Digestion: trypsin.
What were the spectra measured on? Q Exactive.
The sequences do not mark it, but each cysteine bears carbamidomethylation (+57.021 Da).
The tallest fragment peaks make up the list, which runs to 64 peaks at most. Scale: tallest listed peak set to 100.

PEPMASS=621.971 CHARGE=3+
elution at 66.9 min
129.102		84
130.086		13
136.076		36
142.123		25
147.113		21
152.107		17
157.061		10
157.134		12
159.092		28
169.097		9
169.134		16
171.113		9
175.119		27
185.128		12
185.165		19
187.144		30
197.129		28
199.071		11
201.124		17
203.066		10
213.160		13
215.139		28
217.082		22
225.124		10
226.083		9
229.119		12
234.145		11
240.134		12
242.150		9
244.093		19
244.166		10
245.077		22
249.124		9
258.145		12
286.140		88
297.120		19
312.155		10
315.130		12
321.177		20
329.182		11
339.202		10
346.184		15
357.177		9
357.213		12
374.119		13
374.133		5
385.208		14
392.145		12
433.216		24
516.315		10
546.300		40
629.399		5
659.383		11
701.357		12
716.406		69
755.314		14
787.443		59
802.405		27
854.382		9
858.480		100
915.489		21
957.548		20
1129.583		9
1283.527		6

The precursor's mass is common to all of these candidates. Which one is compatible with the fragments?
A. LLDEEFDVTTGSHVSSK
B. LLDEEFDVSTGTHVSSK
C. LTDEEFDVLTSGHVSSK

C.

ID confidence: 99%
Marked peaks:
129.10 → y1-H2O
130.09 → y1-NH3
147.11 → y1
187.14 → a2
197.13 → b2-H2O
215.14 → b2
234.15 → y2
312.16 → b3-H2O
321.18 → y3
701.36 → y7
802.41 → y8
915.49 → y9
1129.58 → y11